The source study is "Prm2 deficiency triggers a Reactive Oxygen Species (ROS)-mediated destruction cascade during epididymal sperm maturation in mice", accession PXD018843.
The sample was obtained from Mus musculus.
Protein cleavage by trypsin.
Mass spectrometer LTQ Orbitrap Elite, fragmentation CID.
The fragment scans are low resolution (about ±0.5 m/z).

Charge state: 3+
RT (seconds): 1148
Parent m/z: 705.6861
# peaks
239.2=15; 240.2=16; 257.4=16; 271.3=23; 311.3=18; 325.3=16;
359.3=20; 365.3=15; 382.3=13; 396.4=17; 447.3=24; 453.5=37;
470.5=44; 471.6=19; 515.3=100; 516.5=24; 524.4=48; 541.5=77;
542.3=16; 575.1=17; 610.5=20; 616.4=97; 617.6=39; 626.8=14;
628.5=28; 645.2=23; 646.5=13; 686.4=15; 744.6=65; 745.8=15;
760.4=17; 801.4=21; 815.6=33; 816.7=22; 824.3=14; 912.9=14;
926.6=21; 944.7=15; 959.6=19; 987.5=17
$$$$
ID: AAQQAASSSGQGQQAQTPTGIK
How sure: 90%
Could also be: none
Mods: none | Precursor mass error: +0.6 ppm | Protein: Casein kinase I isoform alpha (Csnk1a1, H7BXB1) | Protein's organism: Mus musculus | Neutral mass: 2114.036 Da
Fragment annotation: 515.3 [y5], 616.4 [y6], 744.6 [y7], 815.6 [y8], 271.3 [b3], 470.5 [b5], 541.5 [b6], 628.5 [b7], 987.5 [b11], 686.4 [b15(2+)], 926.6 [y9-NH3], 382.3 [b4-NH3], 524.4 [b6-NH3], 516.5 [y5+i], 542.3 [b6+i], 617.6 [y6+i], 745.8 [y7+i], 816.7 [y8+i]